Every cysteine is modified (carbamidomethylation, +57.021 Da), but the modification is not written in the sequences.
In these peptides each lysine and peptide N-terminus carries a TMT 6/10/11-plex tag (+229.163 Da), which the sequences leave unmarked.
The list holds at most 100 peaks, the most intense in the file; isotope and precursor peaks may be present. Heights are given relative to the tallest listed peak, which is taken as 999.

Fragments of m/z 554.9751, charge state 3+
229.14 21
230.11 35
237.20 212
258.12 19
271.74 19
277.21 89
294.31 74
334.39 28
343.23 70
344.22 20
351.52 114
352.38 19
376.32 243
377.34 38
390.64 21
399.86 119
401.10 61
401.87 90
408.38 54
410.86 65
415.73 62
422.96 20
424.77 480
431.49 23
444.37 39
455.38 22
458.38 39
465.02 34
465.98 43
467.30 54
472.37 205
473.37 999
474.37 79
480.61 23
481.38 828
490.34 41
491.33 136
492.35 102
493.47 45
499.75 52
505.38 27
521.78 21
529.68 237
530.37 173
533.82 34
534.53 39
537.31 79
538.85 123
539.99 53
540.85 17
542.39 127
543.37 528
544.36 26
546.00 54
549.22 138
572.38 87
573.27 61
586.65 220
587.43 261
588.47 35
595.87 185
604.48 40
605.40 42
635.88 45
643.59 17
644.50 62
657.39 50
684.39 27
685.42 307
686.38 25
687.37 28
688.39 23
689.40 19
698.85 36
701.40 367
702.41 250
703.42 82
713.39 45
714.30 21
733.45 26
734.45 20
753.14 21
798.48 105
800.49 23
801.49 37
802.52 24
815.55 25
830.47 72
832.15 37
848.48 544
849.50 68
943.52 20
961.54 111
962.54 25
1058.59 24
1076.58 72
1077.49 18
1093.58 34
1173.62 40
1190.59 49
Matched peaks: y(2)^2 (237.20); y(1) (376.32); y(1) M+1 (377.34); y(5)^2 (408.38); b(5)^2 (424.77); b(2) (444.37); y(2)-H2O (455.38); b(6)-H2O^2 (472.37); y(2) (473.37); y(2) M+1 (474.37); b(6)^2 (481.38); b(7)^2 (538.85); p-H2O^3 (549.22); b(3) (572.38); y(3) (587.43); y(3) M+1 (588.47); b(8)^2 (595.87); y(4)-NH3 (685.42); y(4)-NH3 M+1 (686.38); b(4) (701.40); y(4) (702.41); y(4) M+1 (703.42); y(5)-NH3 (798.48); y(5) (815.55); b(5)-H2O (830.47); b(5) (848.48); b(5) M+1 (849.50); b(6)-H2O (943.52); b(6) (961.54); b(7)-H2O (1058.59); b(7) (1076.58); b(7) M+1 (1077.49); b(8) (1190.59)
Hits:
  DVQEFIDNPK (0.99)
Chemical formula: C69[13C]8H121N15[15N]2O23
Precursor error: +0.3 ppm
Intensity explained: 61%
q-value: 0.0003
Neutral mass: 1661.903 Da

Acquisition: organism=Homo sapiens. The sample: run type: fraction series; strain: Jurkat; material: cells; health: T-cell acute lymphoblastic leukemia cell line; time: 4 hours; tmt channels: vehicle (DMSO) x3, ALV1 1 µM, ALV2 1 µM; fraction: 7. Digestion was done with trypsin. Spectra were acquired by CID fragmentation; the instrument was Orbitrap Fusion Lumos. The fragment scans are low resolution (about ±0.5 m/z).